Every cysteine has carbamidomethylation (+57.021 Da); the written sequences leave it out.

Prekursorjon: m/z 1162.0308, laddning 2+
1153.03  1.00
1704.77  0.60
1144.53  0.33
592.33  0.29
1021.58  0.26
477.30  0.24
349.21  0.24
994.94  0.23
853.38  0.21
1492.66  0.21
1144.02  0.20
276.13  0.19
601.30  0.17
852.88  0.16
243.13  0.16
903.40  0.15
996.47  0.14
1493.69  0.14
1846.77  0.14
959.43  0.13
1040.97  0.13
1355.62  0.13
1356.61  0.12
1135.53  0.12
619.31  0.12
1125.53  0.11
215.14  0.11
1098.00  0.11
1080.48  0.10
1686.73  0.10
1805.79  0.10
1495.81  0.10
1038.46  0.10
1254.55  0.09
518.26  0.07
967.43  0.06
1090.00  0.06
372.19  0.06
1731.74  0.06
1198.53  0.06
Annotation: 349.21 y3 +TTK, 477.30 y4 +K, 592.33 y5 +D, 996.47 y9, 1125.53 y10 +E, 1254.55 y11 +E, 1355.62 y12 +T, 1492.66 y13 +H, 1704.77 y15 +PD, 852.88 y15++, 1805.79 y16 +T, 903.40 y16++, 967.43 y17++ +Q, 1040.97 y18++ +F, 243.13 b2 +EL, 518.26 b4 +FQ, 619.31 b5 +T, 1198.53 b10, 1731.74 b15, 1846.77 b16 +D, 1038.46 b18++ +KT, 1686.73 y15-H2O, 372.19 b3-H2O, 601.30 b5-H2O, 1080.48 b19-NH3++, 215.14 a2, 1153.03 p-H2O++, 276.13 FQ internal, 853.38 y15++ isotope
Best match: ELFQTPDHTEESTTDDKTTK
Chance of being right: 99%
Chemical formula: C97H151N25O41; Mass error: -1.2 ppm; Backbone bonds with an ion: 13 of 19; Source protein: Proliferation marker protein Ki-67 (MKI67, P46013); Taxon: Homo sapiens; Measured neutral mass: 2322.047 Da

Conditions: Organism: Homo sapiens. Conditions of this sample: method: label-free. The digest was prepared with trypsin. Fragmentation = HCD.